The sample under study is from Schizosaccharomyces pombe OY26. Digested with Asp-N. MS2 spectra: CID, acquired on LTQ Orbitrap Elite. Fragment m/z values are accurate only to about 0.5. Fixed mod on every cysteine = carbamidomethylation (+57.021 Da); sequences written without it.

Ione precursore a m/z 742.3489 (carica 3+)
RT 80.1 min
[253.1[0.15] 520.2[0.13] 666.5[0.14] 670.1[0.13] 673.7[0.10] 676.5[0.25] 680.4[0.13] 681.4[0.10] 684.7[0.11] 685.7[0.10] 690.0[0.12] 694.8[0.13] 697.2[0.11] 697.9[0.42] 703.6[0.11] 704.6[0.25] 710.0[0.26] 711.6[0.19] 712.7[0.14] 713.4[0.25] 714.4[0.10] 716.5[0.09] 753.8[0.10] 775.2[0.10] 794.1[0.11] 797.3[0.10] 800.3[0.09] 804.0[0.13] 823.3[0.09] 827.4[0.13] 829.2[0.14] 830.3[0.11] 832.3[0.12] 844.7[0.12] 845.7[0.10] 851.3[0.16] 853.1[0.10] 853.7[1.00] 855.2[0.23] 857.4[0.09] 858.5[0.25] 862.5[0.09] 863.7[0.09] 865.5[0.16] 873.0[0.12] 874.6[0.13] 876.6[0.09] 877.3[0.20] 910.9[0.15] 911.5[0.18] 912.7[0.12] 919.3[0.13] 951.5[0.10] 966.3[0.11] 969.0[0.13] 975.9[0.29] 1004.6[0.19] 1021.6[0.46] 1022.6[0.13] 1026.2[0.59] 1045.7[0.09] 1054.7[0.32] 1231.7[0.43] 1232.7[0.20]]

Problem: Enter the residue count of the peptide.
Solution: A total of 20 residues.

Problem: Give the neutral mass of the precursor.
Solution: Take the m/z, subtract 1.00728, multiply what remains by 3, and you get 2224.025 Da.

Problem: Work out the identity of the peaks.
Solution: 520.2: y5 | 676.5: y12++ | 874.6: b8 | 1021.6: b9 +F | 704.6: b12++ +EQE | 804.0: b14++ +KA | 853.7: b15++ +V | 910.9: b16++ +D | 1026.2: b18++ +ET | 1054.7: b19++ +G | 857.4: b8-NH3 | 1045.7: b19-H2O++ | 1022.6: b9 isotope

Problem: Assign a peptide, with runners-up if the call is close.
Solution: DTAKIEESFEQEKAVDETGV
Estimated confidence: very likely, 90%

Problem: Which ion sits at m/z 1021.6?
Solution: Ion b9 is the peak at m/z 1021.6: the first 9 residues (DTAKIEESF), charge 1+.

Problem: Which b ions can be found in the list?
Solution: b8, b9, b12, b14, b15, b16, b18 and b19.

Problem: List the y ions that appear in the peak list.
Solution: y5 and y12.